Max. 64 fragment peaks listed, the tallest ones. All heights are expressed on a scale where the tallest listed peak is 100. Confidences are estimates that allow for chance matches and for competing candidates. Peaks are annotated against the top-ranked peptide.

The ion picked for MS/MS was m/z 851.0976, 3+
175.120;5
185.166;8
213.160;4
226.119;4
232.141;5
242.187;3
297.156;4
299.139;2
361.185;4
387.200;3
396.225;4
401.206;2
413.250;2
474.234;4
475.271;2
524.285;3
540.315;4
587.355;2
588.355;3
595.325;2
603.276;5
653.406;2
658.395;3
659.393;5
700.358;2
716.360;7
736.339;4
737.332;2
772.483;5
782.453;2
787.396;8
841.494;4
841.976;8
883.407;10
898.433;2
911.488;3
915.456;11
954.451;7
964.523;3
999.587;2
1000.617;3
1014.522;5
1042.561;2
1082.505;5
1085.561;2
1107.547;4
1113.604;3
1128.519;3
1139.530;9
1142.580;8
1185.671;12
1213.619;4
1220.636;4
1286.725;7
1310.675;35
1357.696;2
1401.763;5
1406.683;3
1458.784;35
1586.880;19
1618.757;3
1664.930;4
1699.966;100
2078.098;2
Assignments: y1 at 175.120 | a2 at 185.166 | b2 at 213.160 | internal PAG at 226.119 | internal PAGA at 297.156 | y3 at 387.200 | internal PAGAV at 396.225 | internal AIES at 401.206 | y4 at 474.234 | internal PAGAVQ at 524.285 | b5 at 540.315 | y5 at 603.276 | b6 at 653.406 | y6 at 716.360 | y7 at 787.396 | y8-NH3 at 898.433 | b8 at 911.488 | y8 at 915.456 | y9 at 1014.522 | y10 at 1085.561 | y11 at 1142.580 | y12 at 1213.619 | y13 at 1310.675
Likeliest peptide: VIQQALEEC[+57.0215]GLPAGAVQAIESPDR
Est. probability: 99%
Mods: carbamidomethylation on C9
Elemental formula: C108H179N31O38S
Calculated mass: 2550.2748 Da
Error: -1.5 ppm
Intensity explained: 31%
From protein: Gamma-glutamyl phosphate reductase (proA, A0A2T4XZL5)
Residues: 158-181
Protein's organism: Enterobacter cloacae
Neutral mass: 2550.271 Da

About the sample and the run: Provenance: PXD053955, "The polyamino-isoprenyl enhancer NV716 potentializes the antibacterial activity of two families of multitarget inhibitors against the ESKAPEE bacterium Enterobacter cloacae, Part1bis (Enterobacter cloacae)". Sample: Enterobacter cloacae. The sample: strain: ATCC 23355; material: cell lysate; extract: streptavidin enrichment of click-labelled proteins. The protease used was trypsin. Tandem mass spectra were obtained on Q Exactive Plus. The peak lists were processed by MaxQuant, which moves fragments of known charge to their 1+ m/z.